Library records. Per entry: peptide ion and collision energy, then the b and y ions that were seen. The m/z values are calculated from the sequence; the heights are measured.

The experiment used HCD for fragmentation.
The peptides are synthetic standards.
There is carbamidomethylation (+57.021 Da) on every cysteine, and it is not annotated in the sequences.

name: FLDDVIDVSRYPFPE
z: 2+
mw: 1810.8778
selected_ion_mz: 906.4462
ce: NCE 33
mzs: [148.0604, 245.1132, 261.1598, 376.1867, 392.1816, 489.2344, 491.2137, 590.2820, 652.2977, 703.3661, 808.3988, 818.3931, 895.4308, 994.4993, 1109.5262, 1160.5946, 1222.6102, 1321.6787, 1323.6580, 1420.7107, 1436.7056, 1551.7325, 1567.7792]
intensities: [20, 1000, 190, 110, 30, 50, 250, 100, 50, 10, 80, 20, 280, 210, 410, 90, 450, 70, 70, 20, 50, 100, 150]
annotation: ["y1", "y2", "b2", "b3", "y3", "y4", "b4", "b5", "y5", "b6", "y6", "b7", "y7", "y8", "y9", "b10", "y10", "y11", "b11", "b12", "y12", "y13", "b13"]

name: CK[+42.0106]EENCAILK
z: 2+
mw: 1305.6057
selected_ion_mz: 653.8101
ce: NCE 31
mzs: [147.1128, 260.1969, 331.1435, 352.1394, 373.2809, 432.1548, 444.3181, 460.1860, 467.6733, 573.7948, 589.2286, 604.3487, 703.2715, 718.3916, 847.4342, 863.3022, 934.3394, 976.4768, 1047.4233, 1146.5823]
intensities: [330, 530, 440, 40, 150, 70, 100, 280, 10, 90, 80, 110, 70, 240, 450, 50, 110, 1000, 40, 90]
annotation: ["y1", "y2", "b2", "b5(2+)", "y3", "b6(2+)", "y4", "b3", "b7(2+)", "y9(2+)", "b4", "y5", "b5", "y6", "y7", "b6", "b7", "y8", "b8", "y9"]

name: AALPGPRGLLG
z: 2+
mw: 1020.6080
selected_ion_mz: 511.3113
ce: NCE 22
mzs: [143.0815, 189.1234, 256.1656, 383.7321, 417.2532, 440.2742, 473.7953, 612.3828, 669.4042, 766.4570, 833.4992, 879.5411]
intensities: [30, 20, 170, 1000, 20, 200, 40, 20, 30, 630, 40, 10]
annotation: ["b2", "y2", "b3", "y8(2+)", "b9(2+)", "y9(2+)", "b10(2+)", "y6", "y7", "y8", "b9", "y9"]

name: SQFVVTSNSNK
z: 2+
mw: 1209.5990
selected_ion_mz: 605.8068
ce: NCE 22
mzs: [147.1128, 216.0979, 261.1557, 348.1878, 363.1663, 462.2307, 498.2614, 549.2627, 561.3031, 562.2908, 650.3104, 662.3508, 749.3788, 848.4472, 995.5156]
intensities: [20, 1000, 20, 30, 510, 410, 90, 150, 160, 50, 500, 50, 700, 430, 800]
annotation: ["y1", "b2", "y2", "y3", "b3", "y4", "y9(2+)", "y5", "b5", "y10(2+)", "y6", "b6", "y7", "y8", "y9"]

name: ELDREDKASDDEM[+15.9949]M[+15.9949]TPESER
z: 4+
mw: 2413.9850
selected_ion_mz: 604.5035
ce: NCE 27
mzs: [175.1190, 309.1481, 359.6719, 391.1936, 468.5356, 479.2354, 506.7073, 517.5474, 520.2361, 566.5591, 580.2650, 600.2417, 617.2889, 637.7784, 643.3046, 702.2997, 718.3366, 758.3315, 775.8174, 849.3351, 865.3720, 886.4265, 899.8589]
intensities: [30, 210, 20, 70, 10, 30, 10, 110, 60, 60, 60, 1000, 930, 70, 30, 160, 90, 30, 220, 70, 30, 20, 30]
annotation: ["y1", "y5(2+)", "y6(2+)", "y3", "b12(3+)", "b8(2+)", "y8(2+)", "b13(3+)", "y4", "b14(3+)", "b10(2+)", "b15(3+)", "y5", "b11(2+)", "b5", "b12(2+)", "y6", "b6", "b13(2+)", "b14(2+)", "y7", "b7", "b15(2+)"]

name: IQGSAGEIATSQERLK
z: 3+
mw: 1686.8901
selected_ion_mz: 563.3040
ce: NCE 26
mzs: [242.1499, 299.1714, 466.7616, 523.3036, 587.8250, 616.3357, 643.3046, 651.8542, 695.3702, 723.8810, 760.4312, 787.9103, 861.4789, 932.5160, 1045.6000]
intensities: [140, 10, 10, 20, 10, 70, 10, 40, 40, 1000, 20, 200, 40, 40, 10]
annotation: ["b2", "b3", "y8(2+)", "y9(2+)", "y10(2+)", "y11(2+)", "b7", "y12(2+)", "y13(2+)", "y14(2+)", "y6", "y15(2+)", "y7", "y8", "y9"]

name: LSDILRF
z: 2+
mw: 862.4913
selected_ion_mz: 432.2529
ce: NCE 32
mzs: [201.1234, 316.1503, 322.1874, 429.2344, 435.2714, 548.3555, 663.3824, 750.4145]
intensities: [170, 110, 70, 30, 160, 420, 690, 1000]
annotation: ["b2", "b3", "y2", "b4", "y3", "y4", "y5", "y6"]

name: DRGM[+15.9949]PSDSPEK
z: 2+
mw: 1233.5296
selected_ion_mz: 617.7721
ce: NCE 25
mzs: [147.1128, 373.2082, 460.2402, 476.1922, 560.2586, 660.2770, 759.3519, 775.3040, 862.3359, 963.4088, 1088.4313]
intensities: [188, 292, 979, 83, 750, 42, 146, 1000, 333, 42, 292]
annotation: ["y1", "y3", "y4", "b4", "y10(2+)", "b6", "y7", "b7", "b8", "y9", "b10"]

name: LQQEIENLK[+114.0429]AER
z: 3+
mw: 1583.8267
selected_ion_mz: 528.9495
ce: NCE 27
mzs: [175.1190, 242.1499, 304.1616, 309.1719, 365.7140, 370.2085, 375.1987, 422.7354, 487.2567, 499.2511, 543.7988, 605.8250, 608.3200, 612.3351, 617.3365, 672.3493, 730.4206, 736.3786, 741.3777, 844.4636, 855.4207, 968.5048, 973.5061, 1086.5902, 1215.6328]
intensities: [200, 760, 220, 150, 260, 110, 1000, 200, 160, 220, 160, 20, 120, 160, 950, 560, 260, 130, 140, 340, 170, 80, 260, 160, 20]
annotation: ["y1", "b2", "y2", "y4(2+)", "y5(2+)", "b3", "y3", "y6(2+)", "y7(2+)", "b4", "y8(2+)", "b9(2+)", "y9(2+)", "b5", "y4", "y10(2+)", "y5", "y11(2+)", "b6", "y6", "b7", "b8", "y7", "y8", "y9"]

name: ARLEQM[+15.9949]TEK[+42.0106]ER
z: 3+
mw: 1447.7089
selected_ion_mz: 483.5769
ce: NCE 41
mzs: [175.1190, 228.1455, 235.6397, 299.6690, 304.1616, 341.2296, 470.2722, 474.2671, 598.3307, 603.3097, 704.3574, 745.3661]
intensities: [760, 430, 60, 30, 360, 210, 1000, 850, 570, 640, 400, 30]
annotation: ["y1", "b2", "b4(2+)", "b5(2+)", "y2", "b3", "b4", "y3", "b5", "y4", "y5", "b6"]

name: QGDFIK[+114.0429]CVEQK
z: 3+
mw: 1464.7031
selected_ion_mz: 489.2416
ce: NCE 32
mzs: [147.1128, 186.0873, 275.1714, 301.1143, 332.1602, 404.2140, 448.1827, 453.2291, 503.2824, 509.7711, 561.2667, 583.3054, 640.8188, 663.3130, 803.4046, 905.4509, 1018.5350]
intensities: [290, 40, 320, 120, 60, 300, 150, 310, 450, 110, 130, 30, 10, 1000, 20, 210, 30]
annotation: ["y1", "b2", "y2", "b3", "y5(2+)", "y3", "b4", "y6(2+)", "y4", "y7(2+)", "b5", "y8(2+)", "y9(2+)", "y5", "b6", "y6", "y7"]

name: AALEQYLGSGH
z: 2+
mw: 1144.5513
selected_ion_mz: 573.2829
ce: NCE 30
mzs: [143.0815, 156.0768, 213.0982, 256.1656, 300.1302, 317.1532, 357.1517, 381.1825, 385.2082, 445.7038, 470.2358, 502.2458, 513.2667, 537.7643, 633.2991, 676.3301, 761.3577, 789.4141, 890.4003, 1003.4843, 1074.5215]
intensities: [300, 260, 220, 450, 180, 20, 1000, 80, 200, 40, 680, 140, 70, 20, 810, 60, 520, 30, 700, 220, 30]
annotation: ["b2", "y1", "y2", "b3", "y3", "y6(2+)", "y4", "y7(2+)", "b4", "y8(2+)", "y5", "y9(2+)", "b5", "y10(2+)", "y6", "b6", "y7", "b7", "y8", "y9", "y10"]